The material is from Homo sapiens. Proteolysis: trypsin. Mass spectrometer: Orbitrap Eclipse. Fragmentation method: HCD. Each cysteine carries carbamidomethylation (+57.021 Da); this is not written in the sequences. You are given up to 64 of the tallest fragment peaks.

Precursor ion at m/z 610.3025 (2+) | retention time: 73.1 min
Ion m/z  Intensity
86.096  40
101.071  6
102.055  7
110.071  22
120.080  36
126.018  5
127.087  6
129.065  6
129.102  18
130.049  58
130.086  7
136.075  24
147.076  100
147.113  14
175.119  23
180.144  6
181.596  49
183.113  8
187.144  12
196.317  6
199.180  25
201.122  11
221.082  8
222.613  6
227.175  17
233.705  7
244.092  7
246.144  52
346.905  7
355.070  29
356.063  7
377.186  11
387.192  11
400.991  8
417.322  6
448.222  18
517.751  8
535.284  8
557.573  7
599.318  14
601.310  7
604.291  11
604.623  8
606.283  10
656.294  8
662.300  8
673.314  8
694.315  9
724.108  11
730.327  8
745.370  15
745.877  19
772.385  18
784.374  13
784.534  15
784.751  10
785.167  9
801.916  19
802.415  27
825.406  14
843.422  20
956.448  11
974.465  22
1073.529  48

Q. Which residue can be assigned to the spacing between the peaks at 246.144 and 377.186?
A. Difference 131.042, in line with methionine (M) (residue mass 131.040).

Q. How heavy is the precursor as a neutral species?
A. M = (m/z − 1.00728) × 2 = 1218.590 Da.

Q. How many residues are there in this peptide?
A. Number of residues: 12.

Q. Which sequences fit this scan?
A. IGTDGTQVAMVQ (confidence 99%)

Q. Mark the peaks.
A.
- imm(L/I), 86.10
- imm(Q), 101.07
- y1-H2O, 129.07
- y1-NH3, 130.05
- y1, 147.08
- y2, 246.14
- y3, 377.19
- b4, 387.19
- y4, 448.22
- b7-NH3, 656.29
- b7, 673.31
- b8, 772.39
- b9-H2O, 825.41
- b9, 843.42
- b10-H2O, 956.45
- b10, 974.47
- b11, 1073.53